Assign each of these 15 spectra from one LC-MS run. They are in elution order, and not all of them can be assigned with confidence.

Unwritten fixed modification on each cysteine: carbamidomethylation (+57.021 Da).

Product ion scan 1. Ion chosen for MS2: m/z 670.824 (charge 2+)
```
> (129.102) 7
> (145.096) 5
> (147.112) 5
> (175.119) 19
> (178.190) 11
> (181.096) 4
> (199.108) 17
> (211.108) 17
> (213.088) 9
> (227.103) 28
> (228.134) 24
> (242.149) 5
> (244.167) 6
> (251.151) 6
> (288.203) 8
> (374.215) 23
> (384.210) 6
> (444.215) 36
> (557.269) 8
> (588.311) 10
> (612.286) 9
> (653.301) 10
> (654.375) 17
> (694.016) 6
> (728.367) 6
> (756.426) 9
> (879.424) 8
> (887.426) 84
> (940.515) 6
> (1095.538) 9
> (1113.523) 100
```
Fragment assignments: 175.119 is y1, 374.215 is y4, 588.311 is y6, 887.426 is y9, 444.215 is y9^2, 1113.523 is y11, 557.269 is y11^2, 228.134 is b2, 612.286 is y12-H2O^2, 211.108 is b2-NH3, 199.108 is int PE-CO, 227.103 is int PE
Ranking:
* VQPEPSDVDGAAR (prob. 90%)
Mods: none | Chemical formula: C55H89N17O22 | Bonds covered: 5 of 12 | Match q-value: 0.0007 | Neutral mass: 1339.633 Da

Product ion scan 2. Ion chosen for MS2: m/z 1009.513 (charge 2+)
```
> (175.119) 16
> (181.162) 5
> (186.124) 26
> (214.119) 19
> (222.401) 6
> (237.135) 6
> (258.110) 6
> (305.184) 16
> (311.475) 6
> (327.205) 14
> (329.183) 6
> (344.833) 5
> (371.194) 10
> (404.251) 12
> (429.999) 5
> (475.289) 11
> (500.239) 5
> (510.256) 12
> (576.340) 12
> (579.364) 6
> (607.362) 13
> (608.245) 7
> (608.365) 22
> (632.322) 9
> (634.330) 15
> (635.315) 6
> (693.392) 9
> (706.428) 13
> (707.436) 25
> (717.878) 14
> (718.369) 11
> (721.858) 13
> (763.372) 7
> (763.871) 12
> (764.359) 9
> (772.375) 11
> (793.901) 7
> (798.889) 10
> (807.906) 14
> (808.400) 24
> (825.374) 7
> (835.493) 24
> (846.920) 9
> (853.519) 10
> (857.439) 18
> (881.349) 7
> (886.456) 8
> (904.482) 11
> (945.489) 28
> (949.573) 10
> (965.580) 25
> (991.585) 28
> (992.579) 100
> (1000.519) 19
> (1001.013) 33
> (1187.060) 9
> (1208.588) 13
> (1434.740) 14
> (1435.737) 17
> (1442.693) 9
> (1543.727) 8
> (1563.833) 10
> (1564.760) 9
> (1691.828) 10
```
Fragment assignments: 305.184 is y3, 404.251 is y4, 475.289 is y5, 576.340 is y6, 1434.740 is y14, 717.878 is y14^2, 1691.828 is y16, 214.119 is b2, 327.205 is b3, 1208.588 is b11, 1442.693 is b13, 721.858 is b13^2, 1543.727 is b14, 772.375 is b14^2, 807.906 is b15^2, 857.439 is b16^2, 763.372 is b14-H2O^2, 763.871 is b14-NH3^2, 798.889 is b15-H2O^2, 186.124 is a2, 1000.519 is prec-H2O^2, 1001.013 is prec-NH3^2, 329.183 is int TAVG, 371.194 is int IQE, 808.400 is b15^2 M+1, 1435.737 is y14 M+1
Ranking:
* NVIQEPRPCGGPHTAVGTK (prob. 90%)
Mods: only the fixed ones | Chemical formula: C85H140N28O27S | Bonds covered: 8 of 18 | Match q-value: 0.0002 | Neutral mass: 2017.011 Da

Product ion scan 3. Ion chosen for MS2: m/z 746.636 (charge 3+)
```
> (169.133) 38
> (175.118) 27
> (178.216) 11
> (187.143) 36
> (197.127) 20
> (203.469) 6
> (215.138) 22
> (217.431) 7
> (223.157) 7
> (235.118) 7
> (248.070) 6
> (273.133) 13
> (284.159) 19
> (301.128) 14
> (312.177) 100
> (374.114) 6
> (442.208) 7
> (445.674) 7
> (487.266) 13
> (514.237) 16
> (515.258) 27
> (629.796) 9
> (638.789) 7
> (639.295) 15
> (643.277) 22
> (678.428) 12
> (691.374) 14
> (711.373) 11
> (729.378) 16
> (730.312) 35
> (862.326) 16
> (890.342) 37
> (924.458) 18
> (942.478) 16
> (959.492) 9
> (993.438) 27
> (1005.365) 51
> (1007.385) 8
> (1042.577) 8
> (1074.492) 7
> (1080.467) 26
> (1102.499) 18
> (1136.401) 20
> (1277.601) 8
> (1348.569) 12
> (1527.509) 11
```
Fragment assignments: 175.118 is y1, 312.177 is y2, 514.237 is y4, 643.277 is y5, 730.312 is y6, 890.342 is y7, 445.674 is y7^2, 1005.365 is y8, 1136.401 is y9, 1527.509 is y13, 862.326 is y15^2, 215.138 is b2, 515.258 is b4, 711.373 is b6, 942.478 is b9, 1102.499 is b10, 1348.569 is b12, 197.127 is b2-H2O, 924.458 is b9-H2O, 187.143 is a2, 487.266 is a4, 235.118 is int HP, 248.070 is int SC, 273.133 is int YH-CO, 284.159 is int PVS, 301.128 is int YH
Ranking:
* TLYHPVSGSCMDCSESDHR (prob. 99%)
Mods: only the fixed ones | Chemical formula: C89H136N28O34S3 | Bonds covered: 12 of 18 | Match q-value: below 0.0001 | Neutral mass: 2236.886 Da

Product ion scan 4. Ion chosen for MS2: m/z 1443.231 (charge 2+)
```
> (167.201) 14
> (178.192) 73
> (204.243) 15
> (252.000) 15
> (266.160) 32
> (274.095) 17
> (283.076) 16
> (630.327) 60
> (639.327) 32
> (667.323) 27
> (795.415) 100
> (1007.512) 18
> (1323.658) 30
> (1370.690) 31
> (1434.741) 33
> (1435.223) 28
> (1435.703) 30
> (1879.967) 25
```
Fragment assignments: 630.327 is y5, 667.323 is b5, 795.415 is b6, 1007.512 is b8, 639.327 is a5, 1434.741 is prec-NH3^2
Ranking:
* IETWHKPDLGTQENVHKLEPEAWK (prob. 60%)
Neutral mass: 2884.447 Da

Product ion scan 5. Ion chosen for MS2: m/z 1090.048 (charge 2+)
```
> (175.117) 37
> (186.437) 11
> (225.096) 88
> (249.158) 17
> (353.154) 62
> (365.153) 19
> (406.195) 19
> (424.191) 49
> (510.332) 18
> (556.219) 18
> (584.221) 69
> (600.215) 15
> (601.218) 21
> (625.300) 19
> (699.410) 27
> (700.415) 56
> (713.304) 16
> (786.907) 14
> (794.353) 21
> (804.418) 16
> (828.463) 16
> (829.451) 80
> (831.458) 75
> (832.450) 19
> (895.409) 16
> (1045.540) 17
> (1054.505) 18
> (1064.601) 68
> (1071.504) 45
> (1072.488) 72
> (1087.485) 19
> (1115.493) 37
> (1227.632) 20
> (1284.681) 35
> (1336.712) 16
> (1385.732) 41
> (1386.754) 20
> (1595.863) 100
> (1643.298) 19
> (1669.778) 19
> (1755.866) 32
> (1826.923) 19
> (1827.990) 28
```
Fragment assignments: 510.332 is y4, 1064.601 is y9, 1284.681 is y11, 1385.732 is y12, 1595.863 is y14, 1755.866 is y15, 1826.923 is y16, 225.096 is b2, 353.154 is b3, 424.191 is b4, 584.221 is b5, 794.353 is b7, 895.409 is b8, 1115.493 is b10, 1669.778 is b15, 713.304 is b13-NH3^2, 1087.485 is a10
Ranking:
* SHQACPITGYPTEVQHLIK (prob. 90%)
Mods: only the fixed ones | Chemical formula: C96H151N27O29S | Bonds covered: 8 of 18 | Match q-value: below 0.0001 | Neutral mass: 2178.081 Da

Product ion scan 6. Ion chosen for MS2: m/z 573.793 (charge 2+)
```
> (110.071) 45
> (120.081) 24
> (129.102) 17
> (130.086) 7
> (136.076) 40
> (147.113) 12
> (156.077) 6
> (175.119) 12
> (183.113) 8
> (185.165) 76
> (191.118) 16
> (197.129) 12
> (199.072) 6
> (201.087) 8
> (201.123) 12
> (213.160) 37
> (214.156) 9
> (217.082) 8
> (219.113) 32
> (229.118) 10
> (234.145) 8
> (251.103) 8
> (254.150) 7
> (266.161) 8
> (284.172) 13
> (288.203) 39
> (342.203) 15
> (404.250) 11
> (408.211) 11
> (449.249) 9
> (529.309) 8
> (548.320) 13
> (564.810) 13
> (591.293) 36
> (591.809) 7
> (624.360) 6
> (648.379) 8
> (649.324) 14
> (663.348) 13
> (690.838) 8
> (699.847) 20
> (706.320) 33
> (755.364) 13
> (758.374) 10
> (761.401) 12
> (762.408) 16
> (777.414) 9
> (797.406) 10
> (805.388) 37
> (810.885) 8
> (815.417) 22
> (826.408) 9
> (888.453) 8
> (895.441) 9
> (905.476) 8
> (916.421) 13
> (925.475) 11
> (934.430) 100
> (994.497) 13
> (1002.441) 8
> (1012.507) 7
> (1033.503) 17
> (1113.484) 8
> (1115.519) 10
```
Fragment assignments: 175.119 is y1, 288.203 is y2, 591.293 is y5, 706.320 is y6, 805.388 is y7, 934.430 is y8, 1033.503 is y9, 213.160 is b2, 342.203 is b3, 916.421 is y8-H2O, 185.165 is a2
Ranking:
* IVEVDGMDLR (prob. 99%)
Mods: none | Chemical formula: C48H83N13O17S | Bonds covered: 7 of 9 | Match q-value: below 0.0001 | Neutral mass: 1145.571 Da

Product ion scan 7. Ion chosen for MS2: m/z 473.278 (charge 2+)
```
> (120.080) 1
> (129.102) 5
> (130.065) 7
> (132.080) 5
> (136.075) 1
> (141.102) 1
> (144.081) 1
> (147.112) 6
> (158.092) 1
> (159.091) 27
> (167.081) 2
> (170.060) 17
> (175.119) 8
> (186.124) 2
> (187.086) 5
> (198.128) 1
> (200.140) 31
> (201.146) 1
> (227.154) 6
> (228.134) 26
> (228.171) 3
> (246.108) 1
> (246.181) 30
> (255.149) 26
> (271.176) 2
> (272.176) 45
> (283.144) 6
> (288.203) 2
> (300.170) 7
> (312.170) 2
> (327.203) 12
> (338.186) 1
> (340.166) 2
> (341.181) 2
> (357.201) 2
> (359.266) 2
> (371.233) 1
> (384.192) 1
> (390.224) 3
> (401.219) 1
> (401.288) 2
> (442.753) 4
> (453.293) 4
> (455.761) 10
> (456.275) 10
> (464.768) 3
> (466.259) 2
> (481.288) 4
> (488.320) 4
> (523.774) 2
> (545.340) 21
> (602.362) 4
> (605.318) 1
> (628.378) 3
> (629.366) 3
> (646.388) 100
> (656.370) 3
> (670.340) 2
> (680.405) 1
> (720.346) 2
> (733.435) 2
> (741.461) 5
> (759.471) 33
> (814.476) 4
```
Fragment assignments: 147.112 is y1, 646.388 is y5, 759.471 is y6, 300.170 is b2, 129.102 is y1-H2O, 628.378 is y5-H2O, 629.366 is y5-NH3, 741.461 is y6-H2O, 371.233 is y6-H2O^2, 272.176 is a2, 464.768 is prec-NH3^2, 200.140 is int LN-CO, 228.134 is int LN, 159.091 is Imm-W, 201.146 is int LN-CO M+1
Ranking:
* WLNKEKK (prob. 80%)
Neutral mass: 944.541 Da

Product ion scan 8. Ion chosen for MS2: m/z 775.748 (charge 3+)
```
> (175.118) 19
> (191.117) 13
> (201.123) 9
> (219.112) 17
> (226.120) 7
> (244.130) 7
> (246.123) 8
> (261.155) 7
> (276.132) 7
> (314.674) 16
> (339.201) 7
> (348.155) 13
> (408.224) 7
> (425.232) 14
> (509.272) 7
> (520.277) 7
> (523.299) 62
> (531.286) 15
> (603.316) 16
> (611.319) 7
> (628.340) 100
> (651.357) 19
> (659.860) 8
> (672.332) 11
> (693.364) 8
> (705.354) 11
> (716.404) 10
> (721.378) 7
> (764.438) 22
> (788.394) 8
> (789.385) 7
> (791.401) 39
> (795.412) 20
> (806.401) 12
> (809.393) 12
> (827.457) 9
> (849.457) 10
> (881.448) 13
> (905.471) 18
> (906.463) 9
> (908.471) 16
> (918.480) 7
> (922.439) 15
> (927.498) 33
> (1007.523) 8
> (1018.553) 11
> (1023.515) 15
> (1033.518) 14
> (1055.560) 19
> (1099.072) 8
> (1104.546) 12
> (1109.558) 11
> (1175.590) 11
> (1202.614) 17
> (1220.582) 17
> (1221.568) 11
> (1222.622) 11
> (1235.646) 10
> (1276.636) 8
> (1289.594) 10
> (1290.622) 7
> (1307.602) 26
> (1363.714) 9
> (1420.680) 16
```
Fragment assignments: 261.155 is y2, 408.224 is y3, 509.272 is y4, 672.332 is y5, 809.393 is y6, 1007.523 is y8, 1235.646 is y10, 1099.072 is y18^2, 849.457 is b7, 425.232 is b7^2, 603.316 is b10^2, 659.860 is b11^2, 827.457 is b14^2, 244.130 is y2-NH3, 226.120 is b2-NH3, 339.201 is b3-NH3
Ranking:
* KNLVEQHIQDIVVHYTFNK (prob. 99%)
Mods: none | Chemical formula: C106H165N29O30 | Bonds covered: 10 of 18 | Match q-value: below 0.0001 | Neutral mass: 2324.222 Da

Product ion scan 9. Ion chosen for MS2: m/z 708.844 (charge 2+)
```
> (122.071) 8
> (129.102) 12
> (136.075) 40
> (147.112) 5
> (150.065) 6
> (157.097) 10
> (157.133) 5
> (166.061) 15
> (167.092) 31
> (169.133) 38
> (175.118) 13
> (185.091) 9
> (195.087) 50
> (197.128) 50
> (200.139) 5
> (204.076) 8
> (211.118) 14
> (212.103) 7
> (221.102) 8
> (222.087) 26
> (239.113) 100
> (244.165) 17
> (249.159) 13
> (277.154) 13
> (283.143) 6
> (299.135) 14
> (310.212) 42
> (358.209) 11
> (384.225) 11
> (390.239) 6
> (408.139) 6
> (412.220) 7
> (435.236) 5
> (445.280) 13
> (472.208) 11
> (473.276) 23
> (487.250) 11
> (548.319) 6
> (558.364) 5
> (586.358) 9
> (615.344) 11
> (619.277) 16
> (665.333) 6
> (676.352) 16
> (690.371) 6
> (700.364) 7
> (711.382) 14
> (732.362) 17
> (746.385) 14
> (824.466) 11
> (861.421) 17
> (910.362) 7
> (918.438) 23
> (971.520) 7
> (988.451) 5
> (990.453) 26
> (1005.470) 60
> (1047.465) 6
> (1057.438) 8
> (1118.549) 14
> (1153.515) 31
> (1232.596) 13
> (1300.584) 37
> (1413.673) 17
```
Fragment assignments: 175.118 is y1, 472.208 is y3, 619.277 is y4, 732.362 is y5, 918.438 is y6, 1005.470 is y7, 1118.549 is y8, 1232.596 is y9, 665.333 is y10^2, 185.091 is b2, 299.135 is b3, 412.220 is b4, 988.451 is y7-NH3, 157.097 is a2, 384.225 is a4, 711.382 is int PNISWL
Ranking:
* SPNISWLFHCR (prob. 99%)
Mods: only the fixed ones | Chemical formula: C64H93N19O16S | Bonds covered: 9 of 10 | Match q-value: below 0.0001 | Neutral mass: 1415.673 Da

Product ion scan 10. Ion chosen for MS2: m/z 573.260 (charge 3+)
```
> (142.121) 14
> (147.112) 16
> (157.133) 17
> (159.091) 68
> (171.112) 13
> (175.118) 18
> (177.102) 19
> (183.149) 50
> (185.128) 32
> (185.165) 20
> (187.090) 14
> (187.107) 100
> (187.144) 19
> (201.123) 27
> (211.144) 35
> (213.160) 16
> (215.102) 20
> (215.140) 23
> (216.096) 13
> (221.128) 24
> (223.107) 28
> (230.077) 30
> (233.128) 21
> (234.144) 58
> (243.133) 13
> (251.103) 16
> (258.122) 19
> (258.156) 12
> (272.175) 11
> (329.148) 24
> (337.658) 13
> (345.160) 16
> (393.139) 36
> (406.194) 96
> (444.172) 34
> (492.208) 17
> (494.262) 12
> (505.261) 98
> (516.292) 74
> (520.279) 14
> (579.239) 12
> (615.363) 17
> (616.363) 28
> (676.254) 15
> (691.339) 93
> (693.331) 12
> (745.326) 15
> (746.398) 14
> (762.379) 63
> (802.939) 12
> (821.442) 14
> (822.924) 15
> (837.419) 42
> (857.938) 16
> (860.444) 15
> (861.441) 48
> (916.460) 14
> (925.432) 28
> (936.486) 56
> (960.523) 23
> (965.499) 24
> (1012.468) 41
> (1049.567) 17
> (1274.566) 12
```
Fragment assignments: 147.112 is y1, 234.144 is y2, 406.194 is y4, 505.261 is y5, 691.339 is y6, 762.379 is y7, 925.432 is y8, 1012.468 is y9, 215.102 is b2, 329.148 is b3, 444.172 is b4, 337.658 is y6-NH3^2, 187.107 is a2, 223.107 is int SY-CO, 230.077 is int ND, 251.103 is int SY, 258.122 is int AW, 393.139 is int NDY, 492.208 is int VNDY, 159.091 is Imm-W
Ranking:
* DVNDYVSYAWVGDSK (prob. 99%)
Mods: none | Chemical formula: C77H108N18O27 | Bonds covered: 11 of 14 | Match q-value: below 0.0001 | Neutral mass: 1716.758 Da

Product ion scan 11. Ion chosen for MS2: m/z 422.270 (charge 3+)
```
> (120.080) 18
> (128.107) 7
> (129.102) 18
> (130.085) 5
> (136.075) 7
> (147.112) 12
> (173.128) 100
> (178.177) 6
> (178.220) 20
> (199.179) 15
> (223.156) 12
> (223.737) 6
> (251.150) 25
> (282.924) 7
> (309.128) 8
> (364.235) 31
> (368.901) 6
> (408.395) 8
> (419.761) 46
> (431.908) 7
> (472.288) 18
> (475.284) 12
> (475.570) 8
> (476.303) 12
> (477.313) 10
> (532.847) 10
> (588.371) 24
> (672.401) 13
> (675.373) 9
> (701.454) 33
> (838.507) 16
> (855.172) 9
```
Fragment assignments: 147.112 is y1, 475.284 is y4, 588.371 is y5, 701.454 is y6, 838.507 is y7, 419.761 is y7^2, 476.303 is y8^2, 532.847 is y9^2, 129.102 is y1-H2O, 130.085 is y1-NH3, 173.128 is a2, 223.156 is int LH-CO, 251.150 is int LH, 364.235 is int ILH
Ranking:
* SIILHLISQLK (prob. 99%)
Mods: none | Chemical formula: C59H105N15O15 | Bonds covered: 7 of 10 | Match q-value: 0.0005 | Neutral mass: 1263.788 Da

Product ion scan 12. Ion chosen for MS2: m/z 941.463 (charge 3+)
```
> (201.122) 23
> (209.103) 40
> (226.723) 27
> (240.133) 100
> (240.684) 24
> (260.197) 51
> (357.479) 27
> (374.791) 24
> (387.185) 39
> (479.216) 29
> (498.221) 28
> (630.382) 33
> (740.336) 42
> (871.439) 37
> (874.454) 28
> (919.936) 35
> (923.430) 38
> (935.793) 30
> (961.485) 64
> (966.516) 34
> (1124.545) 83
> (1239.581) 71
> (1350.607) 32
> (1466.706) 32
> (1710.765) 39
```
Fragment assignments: 260.197 is y2, 630.382 is y5, 874.454 is y7, 961.485 is y8, 1124.545 is y9, 1239.581 is y10, 1466.706 is y12, 1710.765 is y14, 919.936 is y15^2, 387.185 is b3, 871.439 is b7, 1350.607 is y11-NH3, 240.133 is b2-H2O, 498.221 is b4-H2O, 966.516 is b8-H2O, 935.793 is prec-NH3^3
Ranking:
* EKEELELLKEDVQDYSEDLQEIK (prob. 99%)
Mods: none | Chemical formula: C122H196N28O48 | Bonds covered: 11 of 22 | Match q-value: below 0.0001 | Neutral mass: 2821.367 Da

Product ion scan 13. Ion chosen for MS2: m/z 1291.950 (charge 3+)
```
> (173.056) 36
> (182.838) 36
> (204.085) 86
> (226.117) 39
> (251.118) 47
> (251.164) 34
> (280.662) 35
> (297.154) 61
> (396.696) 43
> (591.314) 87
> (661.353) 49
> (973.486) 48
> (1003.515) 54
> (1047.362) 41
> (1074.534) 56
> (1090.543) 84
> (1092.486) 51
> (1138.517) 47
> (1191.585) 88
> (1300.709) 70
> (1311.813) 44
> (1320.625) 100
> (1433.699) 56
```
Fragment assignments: 661.353 is y6, 1003.515 is y9, 1090.543 is y10, 1191.585 is y11, 1320.625 is y12, 1433.699 is y13, 1092.486 is y19^2, 591.314 is b5, 1074.534 is b10, 1300.709 is b12, 297.154 is b3-H2O, 173.056 is int DG, 226.117 is int PQ
Ranking:
* GKEYIPADTVLLSSSEPQAMCYIETSNLDGETNLK (prob. 90%)
Mods: only the fixed ones | Chemical formula: C166H265N41O61S2 | Bonds covered: 10 of 34 | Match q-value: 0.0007 | Neutral mass: 3872.828 Da

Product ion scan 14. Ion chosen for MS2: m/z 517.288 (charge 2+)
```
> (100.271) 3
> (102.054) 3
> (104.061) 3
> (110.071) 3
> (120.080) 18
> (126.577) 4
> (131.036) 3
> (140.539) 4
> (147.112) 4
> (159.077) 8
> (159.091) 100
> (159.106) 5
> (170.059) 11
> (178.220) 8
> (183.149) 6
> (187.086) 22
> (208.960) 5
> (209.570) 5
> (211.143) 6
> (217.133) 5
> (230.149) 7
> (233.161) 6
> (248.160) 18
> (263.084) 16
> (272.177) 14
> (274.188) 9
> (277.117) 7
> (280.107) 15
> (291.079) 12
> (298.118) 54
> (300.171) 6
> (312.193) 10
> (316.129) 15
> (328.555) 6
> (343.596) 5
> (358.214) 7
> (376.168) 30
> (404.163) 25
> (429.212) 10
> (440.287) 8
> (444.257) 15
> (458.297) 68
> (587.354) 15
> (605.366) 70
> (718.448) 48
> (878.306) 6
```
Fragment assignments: 147.112 is y1, 248.160 is y2, 458.297 is y4, 605.366 is y5, 718.448 is y6, 316.129 is b2, 429.212 is b3, 230.149 is y2-H2O, 440.287 is y4-H2O, 587.354 is y5-H2O, 444.257 is y7-NH3^2, 298.118 is b2-H2O, 102.054 is a1, 183.149 is int PL-CO, 211.143 is int PL, 272.177 is int WL-CO, 300.171 is int WL, 312.193 is int PLT, 358.214 is int LFP, 120.080 is Imm-F, 159.091 is Imm-W
Ranking:
* [Acetyl]-SWLFPLTK (prob. 99%)
Mods: acetylation on the N-terminus | Chemical formula: C52H76N10O12 | Bonds covered: 5 of 7 | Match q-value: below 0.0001 | Neutral mass: 1032.561 Da

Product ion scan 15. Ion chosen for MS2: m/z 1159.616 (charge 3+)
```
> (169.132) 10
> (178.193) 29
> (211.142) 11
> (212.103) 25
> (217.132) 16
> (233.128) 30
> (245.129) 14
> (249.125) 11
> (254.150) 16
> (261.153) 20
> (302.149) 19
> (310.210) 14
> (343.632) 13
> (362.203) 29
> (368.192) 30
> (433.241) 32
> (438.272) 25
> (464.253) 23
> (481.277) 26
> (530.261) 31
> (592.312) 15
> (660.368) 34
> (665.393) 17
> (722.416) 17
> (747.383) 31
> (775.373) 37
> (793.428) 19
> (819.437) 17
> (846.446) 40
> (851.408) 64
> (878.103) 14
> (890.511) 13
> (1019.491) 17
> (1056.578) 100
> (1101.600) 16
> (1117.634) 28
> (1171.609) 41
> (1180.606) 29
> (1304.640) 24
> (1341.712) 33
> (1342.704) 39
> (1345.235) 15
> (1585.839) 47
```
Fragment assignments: 261.153 is y2, 362.203 is y3, 433.241 is y4, 660.368 is y6, 846.446 is y7, 1056.578 is y9, 1171.609 is y10, 1341.712 is y12, 1585.839 is y14, 793.428 is y14^2, 1180.606 is y22^2, 368.192 is b4, 481.277 is b5, 722.416 is b7, 1117.634 is b11, 464.253 is b5-NH3, 592.312 is b6-NH3, 819.437 is b8-NH3, 211.142 is int LP, 212.103 is int NP, 217.132 is int PF-CO, 245.129 is int PF, 254.150 is int PGV, 302.149 is int PFG, 310.210 is int PVL, 438.272 is int PVLQ, 530.261 is int PFGID, 665.393 is int PVLQLN, 1342.704 is y12 M+1
Ranking:
* GNPVLQLNPALPGVFGGPYPFGIDPIWNIATNK (prob. 90%)
Mods: none | Chemical formula: C165H246N40O43 | Bonds covered: 13 of 32 | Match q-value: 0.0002 | Neutral mass: 3475.826 Da

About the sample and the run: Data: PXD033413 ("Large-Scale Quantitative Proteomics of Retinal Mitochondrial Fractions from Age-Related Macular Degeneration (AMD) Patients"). The biological source of the sample is Homo sapiens. Label-free quantitative proteomics of organelle (mitochondria)-enriched fractions of retinal pigment epithelium from human donor eyes, comparing donors without AMD (Minnesota Grading System stage 1) with donors with early AMD (stage 2). The aim is to find dysregulation of the RPE mitochondrial proteome during the transition from healthy aging to early AMD. The sample: material: retinal pigment epithelium, organelle-enriched fraction; clinical group: early AMD (Minnesota Grading System stage 2). Digestion of the proteins employed trypsin. Mass spectrometer used: Orbitrap Fusion Lumos.